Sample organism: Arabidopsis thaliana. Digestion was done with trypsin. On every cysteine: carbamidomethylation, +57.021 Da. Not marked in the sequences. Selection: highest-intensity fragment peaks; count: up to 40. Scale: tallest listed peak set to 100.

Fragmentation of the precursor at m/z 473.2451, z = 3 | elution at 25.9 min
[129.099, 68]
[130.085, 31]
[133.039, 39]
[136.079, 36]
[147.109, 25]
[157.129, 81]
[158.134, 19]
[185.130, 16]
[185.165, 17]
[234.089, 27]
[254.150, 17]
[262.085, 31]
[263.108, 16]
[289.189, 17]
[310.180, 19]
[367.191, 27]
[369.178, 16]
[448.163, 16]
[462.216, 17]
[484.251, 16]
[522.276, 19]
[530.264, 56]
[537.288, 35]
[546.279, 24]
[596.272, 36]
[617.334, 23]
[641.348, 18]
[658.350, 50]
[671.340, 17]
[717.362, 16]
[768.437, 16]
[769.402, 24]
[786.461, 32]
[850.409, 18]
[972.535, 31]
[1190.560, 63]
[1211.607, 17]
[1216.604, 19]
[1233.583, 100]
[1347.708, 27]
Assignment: ALCTGEKKYGYK (prob. 0.99)
Elemental formula: C63H100N16O19S | Monoisotopic mass: 1416.7071 Da | Backbone bonds with an ion: 8 of 11 | Residues whose order the peaks leave open: A1-L2, G5-E6, Y11-K12
Peak labels: y1-NH3 at 130.085, imm Y at 136.079, b2 at 185.130, y2 at 310.180, y3 at 367.191, y4 at 530.264, y9++ at 537.288, y5 at 658.350, y6 at 786.461, y8 at 972.535, y10 at 1233.583